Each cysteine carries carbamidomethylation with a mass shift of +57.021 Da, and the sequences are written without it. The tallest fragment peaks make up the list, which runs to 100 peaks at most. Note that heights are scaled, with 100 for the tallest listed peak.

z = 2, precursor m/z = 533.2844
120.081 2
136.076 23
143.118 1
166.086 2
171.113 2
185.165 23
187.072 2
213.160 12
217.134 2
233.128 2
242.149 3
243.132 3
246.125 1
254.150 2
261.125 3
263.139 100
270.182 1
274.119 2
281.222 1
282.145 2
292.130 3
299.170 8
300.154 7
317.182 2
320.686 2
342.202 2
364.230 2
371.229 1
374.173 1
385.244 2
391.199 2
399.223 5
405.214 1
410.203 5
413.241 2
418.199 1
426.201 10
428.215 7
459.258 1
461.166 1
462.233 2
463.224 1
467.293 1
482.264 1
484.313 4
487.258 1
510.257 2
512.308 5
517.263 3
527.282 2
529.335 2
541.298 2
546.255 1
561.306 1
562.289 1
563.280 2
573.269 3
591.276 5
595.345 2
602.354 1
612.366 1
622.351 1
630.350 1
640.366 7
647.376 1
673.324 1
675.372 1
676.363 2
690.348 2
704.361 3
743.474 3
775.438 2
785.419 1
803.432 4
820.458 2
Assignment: VLEGLQYPF (prob. 99%)
PTMs: none
Monoisotopic mass: 1064.5542 Da
Precursor error: -0.0 ppm
Matched intensity: 76%
Bonds covered: 7 of 8
Precursor neutral mass: 1064.554 Da
Termini: one end was not made by the enzyme
Ion assignments: 120.081 imm(F), 136.076 imm(Y), 143.118 int GL-CO, 166.086 y_1, 171.113 int GL, 185.165 a_2, 187.072 int EG, 213.160 b_2, 233.128 int YP-CO, 242.149 int LQ, 243.132 int LE, 261.125 int YP, 263.139 y_2, 282.145 int LEG-H2O, 292.130 int QY, 299.170 int GLQ, 300.154 int LEG, 342.202 b_3, 371.229 a_4, 399.223 b_4, 405.214 int LQY, 413.241 int LEGL, 426.201 y_3, 428.215 int EGLQ, 462.233 int GLQY, 484.313 a_5, 512.308 b_5, 622.351 b_6-H2O, 640.366 b_6, 775.438 a_7, 785.419 b_7-H2O, 803.432 b_7

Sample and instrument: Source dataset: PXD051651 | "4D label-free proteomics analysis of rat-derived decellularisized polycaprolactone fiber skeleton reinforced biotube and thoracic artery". This one is from Rattus norvegicus. Sample details: material: decellularized polycaprolactone fiber reinforced biotube. Digest: trypsin. Tandem mass spectra were obtained on Orbitrap Fusion by means of HCD fragmentation.